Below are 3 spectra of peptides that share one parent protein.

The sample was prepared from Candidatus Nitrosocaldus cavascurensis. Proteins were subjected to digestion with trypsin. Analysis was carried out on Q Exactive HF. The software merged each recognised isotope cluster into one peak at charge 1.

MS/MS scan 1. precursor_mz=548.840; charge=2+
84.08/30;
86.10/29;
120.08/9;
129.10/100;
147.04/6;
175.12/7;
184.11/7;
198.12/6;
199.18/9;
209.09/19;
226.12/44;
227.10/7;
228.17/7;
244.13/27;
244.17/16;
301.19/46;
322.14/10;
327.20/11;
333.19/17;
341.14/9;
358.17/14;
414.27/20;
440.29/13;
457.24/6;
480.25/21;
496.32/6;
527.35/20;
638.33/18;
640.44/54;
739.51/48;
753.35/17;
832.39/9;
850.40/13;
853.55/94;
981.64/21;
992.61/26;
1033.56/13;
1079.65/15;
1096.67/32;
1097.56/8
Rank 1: DKNVLLIGPK, 99%
Interpreted peaks: y2 at 244.17, y3 at 301.19, y4 at 414.27, y5 at 527.35, y6 at 640.44, y7 at 739.51, y8 at 853.55, y9 at 981.64, b2 at 244.13, b3 at 358.17, b4 at 457.24, y1-H2O at 129.10, b2-H2O at 226.12, b2-NH3 at 227.10, b3-NH3 at 341.14, prec at 1096.67, int(NVL) at 327.20, int(NVLL) at 440.29, imm. K-NH3 at 84.08, imm. L/I at 86.10

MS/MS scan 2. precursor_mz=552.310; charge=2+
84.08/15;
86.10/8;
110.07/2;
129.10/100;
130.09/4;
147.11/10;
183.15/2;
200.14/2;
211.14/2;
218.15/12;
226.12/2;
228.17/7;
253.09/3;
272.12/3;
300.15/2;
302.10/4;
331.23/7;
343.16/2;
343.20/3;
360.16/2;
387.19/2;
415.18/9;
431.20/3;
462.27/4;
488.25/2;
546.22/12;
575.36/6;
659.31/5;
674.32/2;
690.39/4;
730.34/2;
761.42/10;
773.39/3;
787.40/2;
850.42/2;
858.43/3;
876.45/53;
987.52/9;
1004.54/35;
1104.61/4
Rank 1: VKDADLMIAK, 99%
Interpreted peaks: y1 at 147.11, y2 at 218.15, y3 at 331.23, y4 at 462.27, y5 at 575.36, y6 at 690.39, y7 at 761.42, y8 at 876.45, y9 at 1004.54, b2 at 228.17, b3 at 343.20, b7 at 773.39, y1-H2O at 129.10, y1-NH3 at 130.09, y2-H2O at 200.14, y8-H2O at 858.43, y9-NH3 at 987.52, b2-NH3 at 211.14, int(ADL) at 300.15, int(DAD) at 302.10, int(DLM) at 360.16, int(DADL) at 415.18, int(ADLM) at 431.20, imm. K-NH3 at 84.08, imm. L/I at 86.10

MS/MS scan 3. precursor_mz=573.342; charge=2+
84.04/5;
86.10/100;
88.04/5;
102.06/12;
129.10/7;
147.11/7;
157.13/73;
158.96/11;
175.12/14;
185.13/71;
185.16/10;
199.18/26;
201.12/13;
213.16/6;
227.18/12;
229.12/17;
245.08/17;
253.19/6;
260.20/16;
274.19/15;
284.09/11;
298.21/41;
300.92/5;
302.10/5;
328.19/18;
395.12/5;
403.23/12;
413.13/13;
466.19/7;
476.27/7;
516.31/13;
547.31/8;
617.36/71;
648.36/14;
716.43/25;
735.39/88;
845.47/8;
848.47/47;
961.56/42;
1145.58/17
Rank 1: AILISTATDLK, 99%
Interpreted peaks: y1 at 147.11, y2 at 260.20, y4 at 476.27, y5 at 547.31, y6 at 648.36, y7 at 735.39, y8 at 848.47, y9 at 961.56, b2 at 185.13, b3 at 298.21, y1-H2O at 129.10, a2 at 157.13, int(IL-CO) at 199.18, int(IS) at 201.12, int(IL) at 227.18, int(DL) at 229.12, imm. L/I at 86.10, imm. D at 88.04

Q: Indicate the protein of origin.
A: Putative subtilase family protein (NCAV_0189, A0A2K5AP55).